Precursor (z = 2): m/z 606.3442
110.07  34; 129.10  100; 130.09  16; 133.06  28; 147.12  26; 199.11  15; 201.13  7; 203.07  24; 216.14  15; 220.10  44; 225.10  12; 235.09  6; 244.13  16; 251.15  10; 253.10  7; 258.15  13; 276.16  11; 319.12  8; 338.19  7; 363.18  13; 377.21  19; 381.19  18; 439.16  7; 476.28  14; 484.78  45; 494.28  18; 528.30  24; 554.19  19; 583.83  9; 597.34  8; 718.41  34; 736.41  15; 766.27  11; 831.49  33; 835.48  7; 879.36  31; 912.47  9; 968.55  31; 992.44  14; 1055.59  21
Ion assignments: 147.12 y1 +K | 276.16 y2 +E | 377.21 y3 +T | 476.28 y4 +V | 718.41 y6 +IE | 831.49 y7 +L | 968.55 y8 +H | 484.78 y8(2+) | 1055.59 y9 +S | 528.30 y9(2+) | 244.13 b2 +(cam)-VS | 381.19 b3 +H | 494.28 b4 +L | 736.41 b6 +IE | 835.48 b7 +V | 130.09 y1-NH3 | 258.15 y2-H2O | 363.18 b3-H2O | 129.10 a1 | 216.14 a2 | 597.34 prec-H2O(2+) | 201.13 int(VT) | 225.10 int(SH) | 251.15 int(HL) | 338.19 int(SHL) | 110.07 H immonium
Top candidate: (cam)-VSHLIEVTEK - probable
Intensity explained: 71%; Bond coverage: 8 of 9; Protein: Large ribosomal subunit protein uL30 (rpmD, A0A1D2L5G8); Position in protein: 51-60; Protein's organism: Brochothrix thermosphacta; Neutral mass: 1210.674 Da; Order not shown by the fragments: I5-E6

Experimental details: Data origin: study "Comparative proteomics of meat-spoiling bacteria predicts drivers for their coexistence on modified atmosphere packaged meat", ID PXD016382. Experimental condition: material: bacterial cells; medium: meat simulation medium; time: exponential growth phase. The proteins were cleaved with trypsin. Acquisition details: instrument Q Exactive HF-X, fragmentation HCD.